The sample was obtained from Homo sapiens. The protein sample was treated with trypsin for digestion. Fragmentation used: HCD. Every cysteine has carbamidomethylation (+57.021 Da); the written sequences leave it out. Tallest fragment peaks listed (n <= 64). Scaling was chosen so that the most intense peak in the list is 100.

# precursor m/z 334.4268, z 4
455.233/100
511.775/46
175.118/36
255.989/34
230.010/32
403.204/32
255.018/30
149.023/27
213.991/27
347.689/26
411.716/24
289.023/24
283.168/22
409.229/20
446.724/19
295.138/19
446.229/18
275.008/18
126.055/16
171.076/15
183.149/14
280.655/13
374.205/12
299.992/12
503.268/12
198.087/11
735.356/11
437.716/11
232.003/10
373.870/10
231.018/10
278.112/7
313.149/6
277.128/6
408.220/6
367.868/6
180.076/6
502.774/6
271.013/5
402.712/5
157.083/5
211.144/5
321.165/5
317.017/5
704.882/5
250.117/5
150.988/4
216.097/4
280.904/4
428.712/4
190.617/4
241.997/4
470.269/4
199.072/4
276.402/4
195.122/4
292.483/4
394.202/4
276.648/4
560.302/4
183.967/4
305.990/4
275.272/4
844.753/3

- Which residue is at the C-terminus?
  Arginine, i.e. R.

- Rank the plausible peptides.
  QSPLSQERPHR
Confidence: 0.99
Could also be: nothing close

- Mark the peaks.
  - 175.118: y1
- 183.149: int(PL-28)
- 198.087: b2-18
- 199.072: b2-17
- 211.144: int(PL)
- 216.097: b2
- 280.655: y9^4+
- 280.904: y9^4+ 13C
- 283.168: y4^2+
- 295.138: b3-18
- 313.149: b3
- 347.689: y5^2+
- 373.870: y9^3+
- 374.205: y9^3+ 13C
- 402.712: y6-18^2+
- 403.204: y6-17^2+
- 408.220: b4-18
- 409.229: y3
- 411.716: y6^2+
- 446.229: y7-18^2+
- 446.724: y7-17^2+
- 455.233: y7^2+
- 502.774: y8-18^2+
- 511.775: y8^2+
- 560.302: y9^2+